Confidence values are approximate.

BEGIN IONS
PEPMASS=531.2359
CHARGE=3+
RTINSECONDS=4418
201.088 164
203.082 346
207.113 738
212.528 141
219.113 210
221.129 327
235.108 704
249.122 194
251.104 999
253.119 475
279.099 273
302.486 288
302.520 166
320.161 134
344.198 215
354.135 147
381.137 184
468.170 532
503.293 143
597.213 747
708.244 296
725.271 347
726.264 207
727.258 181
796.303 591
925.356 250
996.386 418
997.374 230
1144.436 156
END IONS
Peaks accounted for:
- internal AE, 201.088
- a2, 207.113
- internal FA, 219.113
- internal TF-28, 221.129
- b2, 235.108
- internal TF, 249.122
- internal TFA, 320.161
- y5-18^2+, 354.135
- y3, 468.170
- y4, 597.213
- y5-17, 708.244
- y5, 725.271
- y6, 796.303
- y7, 925.356
- y8, 996.386
Peptide call: YALTFAEAQEAC[Cysteinyl]R
Reliability: strong, 85%
Could also be: another sequence or form (very weak, 15%)
Calculated monoisotopic mass: 1590.6807 Da | Precursor mass error: +3.3 ppm | Explained intensity: 59% | Source protein: Neurocan core protein (NCAN, O14594) | Location: 171-183 | Organism: Homo sapiens | Precursor neutral mass: 1590.686 Da

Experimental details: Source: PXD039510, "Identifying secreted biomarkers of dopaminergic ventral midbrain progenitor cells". The sample under study is from Homo sapiens. Conditions of this sample: method: label-free LC-MS/MS, Q Exactive HF-X. Protease used: trypsin. Note that fragmentation was by HCD.